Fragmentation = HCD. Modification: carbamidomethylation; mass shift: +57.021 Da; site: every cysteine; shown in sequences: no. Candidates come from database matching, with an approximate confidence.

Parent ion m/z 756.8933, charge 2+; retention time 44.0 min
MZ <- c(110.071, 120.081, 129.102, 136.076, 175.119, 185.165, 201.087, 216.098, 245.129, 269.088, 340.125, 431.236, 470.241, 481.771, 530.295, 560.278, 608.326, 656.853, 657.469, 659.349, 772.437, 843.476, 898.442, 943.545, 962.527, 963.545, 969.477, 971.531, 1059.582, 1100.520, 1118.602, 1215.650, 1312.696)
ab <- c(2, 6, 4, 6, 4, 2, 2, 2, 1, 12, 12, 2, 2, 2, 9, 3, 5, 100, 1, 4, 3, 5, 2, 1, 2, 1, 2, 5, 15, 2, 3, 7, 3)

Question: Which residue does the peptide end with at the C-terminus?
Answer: R = arginine.

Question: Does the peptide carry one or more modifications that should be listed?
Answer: Negative.

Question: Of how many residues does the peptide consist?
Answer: 15 residues.

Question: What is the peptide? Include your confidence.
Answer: AEPPFQALVEAAGGR [99%]

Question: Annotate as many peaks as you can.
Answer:
120.08: immonium F
175.12: y1
201.09: b2
245.13: int(PF)
431.24: y5
470.24: int(PPFQ)
560.28: y6
608.33: y12(2+)
656.85: y13(2+)
659.35: y7
772.44: y8
843.48: y9
971.53: y10
1118.60: y11
1215.65: y12
1312.70: y13

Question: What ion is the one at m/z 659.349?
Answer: The signal at m/z 659.349 is annotated y7: the last 7 residues (VEAAGGR), charge 1+.

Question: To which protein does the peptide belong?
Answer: Uncharacterized protein C2orf72 (C2orf72, A6NCS6), residues 16 to 30.

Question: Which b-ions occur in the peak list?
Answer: b2.